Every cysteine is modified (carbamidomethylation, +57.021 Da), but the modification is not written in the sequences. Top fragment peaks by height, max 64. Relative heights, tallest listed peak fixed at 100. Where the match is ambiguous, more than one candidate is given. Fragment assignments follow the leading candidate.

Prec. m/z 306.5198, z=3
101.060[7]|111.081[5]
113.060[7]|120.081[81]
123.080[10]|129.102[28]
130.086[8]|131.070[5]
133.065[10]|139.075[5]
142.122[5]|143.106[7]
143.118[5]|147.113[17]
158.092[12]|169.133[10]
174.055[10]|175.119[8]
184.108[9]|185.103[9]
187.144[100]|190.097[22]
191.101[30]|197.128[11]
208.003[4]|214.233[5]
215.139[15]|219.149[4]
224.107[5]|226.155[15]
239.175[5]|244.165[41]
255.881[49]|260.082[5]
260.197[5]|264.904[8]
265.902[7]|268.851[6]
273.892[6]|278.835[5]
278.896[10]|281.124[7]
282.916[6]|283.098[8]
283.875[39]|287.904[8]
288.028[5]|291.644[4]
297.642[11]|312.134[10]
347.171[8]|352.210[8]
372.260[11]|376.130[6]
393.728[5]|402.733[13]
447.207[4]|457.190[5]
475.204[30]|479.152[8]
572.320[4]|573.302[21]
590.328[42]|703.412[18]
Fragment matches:
y1	147.11
y2	244.17
y3	372.26
y4	590.33
y5	703.41
y5^2	352.21
y6^2	402.73
b2	215.14
y1-18	129.10
y1-17	130.09
y2-18	226.16
y4-18	572.32
y4-17	573.30
y6-18^2	393.73
b2-18	197.13
a2	187.14
Putative IDs:
1. ITLW[Dioxidation]KPK (90%)
Mass error: -0.7 ppm
Matched intensity: 40%
Cleavages seen: 6 of 6
Organism: Stylophora pistillata
Precursor neutral mass: 916.538 Da
Order taken from the database: none

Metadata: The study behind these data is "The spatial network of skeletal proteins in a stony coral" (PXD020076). The specimen is from Stylophora pistillata. The sample: material: skeleton (cleaned skeletal powder); treatment: BS3 cross-linking; extract: EDTA-insoluble skeletal organic matrix. The sample was digested using trypsin. The experiment used Q Exactive HF as its mass spectrometer.